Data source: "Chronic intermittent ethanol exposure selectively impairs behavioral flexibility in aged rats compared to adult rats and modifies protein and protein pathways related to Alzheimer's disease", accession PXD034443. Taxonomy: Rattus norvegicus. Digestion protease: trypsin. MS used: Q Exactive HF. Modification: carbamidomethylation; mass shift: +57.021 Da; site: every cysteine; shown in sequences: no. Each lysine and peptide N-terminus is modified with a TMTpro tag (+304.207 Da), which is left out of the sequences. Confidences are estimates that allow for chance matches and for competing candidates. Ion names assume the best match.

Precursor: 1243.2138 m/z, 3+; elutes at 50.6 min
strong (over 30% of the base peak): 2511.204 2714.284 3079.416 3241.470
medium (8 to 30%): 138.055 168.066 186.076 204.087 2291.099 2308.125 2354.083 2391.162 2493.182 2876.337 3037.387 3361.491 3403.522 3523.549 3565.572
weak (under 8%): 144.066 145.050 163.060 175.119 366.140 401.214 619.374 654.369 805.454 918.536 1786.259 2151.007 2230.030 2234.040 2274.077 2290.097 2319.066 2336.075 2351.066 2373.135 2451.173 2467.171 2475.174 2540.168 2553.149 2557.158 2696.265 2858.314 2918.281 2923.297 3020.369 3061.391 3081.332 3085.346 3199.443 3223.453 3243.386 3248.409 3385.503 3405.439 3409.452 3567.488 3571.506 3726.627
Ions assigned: 138.055 [oxonium HexNAc fragment]; 144.066 [oxonium HexNAc fragment]; 168.066 [oxonium HexNAc-2H2O]; 175.119 [y1+]; 186.076 [oxonium HexNAc-H2O]; 204.087 [oxonium HexNAc]; 366.140 [oxonium HexHexNAc]; 401.214 [y3+]; 619.374 [b4+]; 654.369 [y5+]; 805.454 [b5+]; 918.536 [b6+]; 2308.125 [Y0+]; 2511.204 [Y1+]; 2714.284 [Y2+]; 2876.337 [Y3+]
Candidates:
  GGSLWLN[+1419.5022]CSTNCPRPER: 90%
PTMs: an N-glycan of composition HexNAc3Hex5 on N7 | Chemical formula: C144[13C]7H244N32[15N]2O70S2 | Calculated mass: 3726.6195 Da | Precursor error: +0.0 ppm | Protein match: Intercellular adhesion molecule 5 (Icam5, D4A435) | Residues: 48-64 | Neutral mass: 3726.620 Da | Stretches of unproven order: G1-L4, N7-C12, P13-R14, P15-E16